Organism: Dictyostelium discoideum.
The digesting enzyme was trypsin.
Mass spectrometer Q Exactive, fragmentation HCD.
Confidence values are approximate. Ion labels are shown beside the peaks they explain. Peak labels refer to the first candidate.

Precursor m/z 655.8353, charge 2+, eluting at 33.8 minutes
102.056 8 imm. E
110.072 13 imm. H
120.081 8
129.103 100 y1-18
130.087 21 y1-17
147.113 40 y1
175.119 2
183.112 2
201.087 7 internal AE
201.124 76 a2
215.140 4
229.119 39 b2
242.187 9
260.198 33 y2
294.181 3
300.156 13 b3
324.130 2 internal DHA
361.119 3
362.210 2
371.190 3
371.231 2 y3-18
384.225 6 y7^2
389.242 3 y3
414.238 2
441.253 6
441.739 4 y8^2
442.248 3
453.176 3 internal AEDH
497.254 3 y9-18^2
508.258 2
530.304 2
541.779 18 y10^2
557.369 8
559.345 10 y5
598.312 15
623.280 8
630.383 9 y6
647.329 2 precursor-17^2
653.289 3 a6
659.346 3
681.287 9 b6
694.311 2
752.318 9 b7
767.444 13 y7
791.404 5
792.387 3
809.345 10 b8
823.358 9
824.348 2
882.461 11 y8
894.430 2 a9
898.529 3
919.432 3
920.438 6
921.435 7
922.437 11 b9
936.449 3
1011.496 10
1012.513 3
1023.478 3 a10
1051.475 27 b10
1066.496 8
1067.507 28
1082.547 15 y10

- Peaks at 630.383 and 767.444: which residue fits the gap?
  Spacing 137.061 -> histidine (H), residue mass 137.059.

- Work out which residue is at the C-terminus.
  The residue is lysine (K).

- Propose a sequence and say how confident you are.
  - DLAEDHAGIEIK	0.99
Apparently also in the isolation window: IKFEMEQNLR [z=2] - 175.119 (y1) | 242.187 (b2) | 530.304 (y4) | 659.346 (y5) | 919.432 (y7) | 1066.496 (y8)